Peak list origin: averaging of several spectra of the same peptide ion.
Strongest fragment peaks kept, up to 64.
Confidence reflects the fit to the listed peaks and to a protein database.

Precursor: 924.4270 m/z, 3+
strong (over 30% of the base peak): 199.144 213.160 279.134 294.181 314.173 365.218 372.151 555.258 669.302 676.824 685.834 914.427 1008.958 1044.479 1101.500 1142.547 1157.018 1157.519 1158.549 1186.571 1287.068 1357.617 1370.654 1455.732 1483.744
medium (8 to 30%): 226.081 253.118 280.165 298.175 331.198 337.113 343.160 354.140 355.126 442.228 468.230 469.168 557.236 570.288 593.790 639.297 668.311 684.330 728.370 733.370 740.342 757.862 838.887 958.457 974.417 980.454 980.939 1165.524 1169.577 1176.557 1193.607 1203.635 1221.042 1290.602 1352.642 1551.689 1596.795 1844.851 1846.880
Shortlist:
* VVDQQNAGDPAYRPMAGNFANSCAFK (confidence 0.99)
Calculated mass: 2770.2592 Da | Cleavages seen: 16 of 25 | Species: Escherichia coli | Order not shown by the fragments: P10-A11, Y12-R13, P14-F19, F25-K26
Fragment matches: 199.14 = b2, 294.18 = y2, 314.17 = b3, 343.16 = VDQ internal, 365.22 = y3, 372.15 = DQQ internal, 442.23 = b4, 468.23 = y4, 555.26 = y5, 570.29 = b5, 669.30 = y6, 684.33 = b6, 740.34 = y7, 838.89 = y15++, 914.43 = y17-NH3++, 980.45 = y18++, 980.94 = y18++ 13C, 1008.96 = y19++, 1044.48 = y20++, 1101.50 = y21++, 1157.02 = y22-NH3++, 1157.52 = y22-NH3++ 13C, 1165.52 = y22++, 1221.04 = y23-NH3++, 1287.07 = y24++, 1357.62 = y13, 1844.85 = y17

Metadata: The sample derives from Escherichia coli. How were the ions fragmented? By HCD.